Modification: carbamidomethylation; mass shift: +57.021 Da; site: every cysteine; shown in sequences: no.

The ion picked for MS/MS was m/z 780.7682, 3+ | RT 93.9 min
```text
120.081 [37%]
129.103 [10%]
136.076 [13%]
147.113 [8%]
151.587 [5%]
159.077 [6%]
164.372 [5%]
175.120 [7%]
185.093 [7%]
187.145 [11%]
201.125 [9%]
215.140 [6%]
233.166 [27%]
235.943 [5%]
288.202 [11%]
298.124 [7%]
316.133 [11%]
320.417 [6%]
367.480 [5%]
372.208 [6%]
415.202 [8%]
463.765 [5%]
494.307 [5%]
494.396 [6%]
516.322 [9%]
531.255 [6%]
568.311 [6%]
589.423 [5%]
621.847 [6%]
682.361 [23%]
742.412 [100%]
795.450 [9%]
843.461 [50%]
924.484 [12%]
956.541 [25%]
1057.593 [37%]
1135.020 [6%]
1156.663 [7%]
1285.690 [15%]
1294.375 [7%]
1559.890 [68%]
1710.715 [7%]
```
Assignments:
- imm(F), 120.081
- y1, 175.120
- internal-PS, 185.093
- internal-TL-CO, 187.145
- internal-VT, 201.125
- internal-TL, 215.140
- a2, 233.166
- y2, 288.202
- internal-PSM-H2O, 298.124
- internal-PSM, 316.133
- internal-PSMV, 415.202
- y4, 516.322
- y6, 742.412
- y7, 843.461
- b9-H2O, 924.484
- y8, 956.541
- y9, 1057.593
- y10, 1156.663
- y11, 1285.690
Assignment: FIPSMVGPILEVTLTPEVELR, very likely, 90%
PTMs: none; Precursor mass error: +0.7 ppm; Matched intensity: 63%; Cleavages seen: 9 of 20; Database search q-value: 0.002; Precursor neutral mass: 2339.283 Da; Residues the ladder does not order: F1-L10, P16-E17, V18-E19

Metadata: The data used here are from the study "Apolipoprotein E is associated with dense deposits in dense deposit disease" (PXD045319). The sample analysed here came from Homo sapiens. Experimental condition: material: laser-microdissected glomeruli (FFPE kidney biopsy). Protease for the digest: trypsin.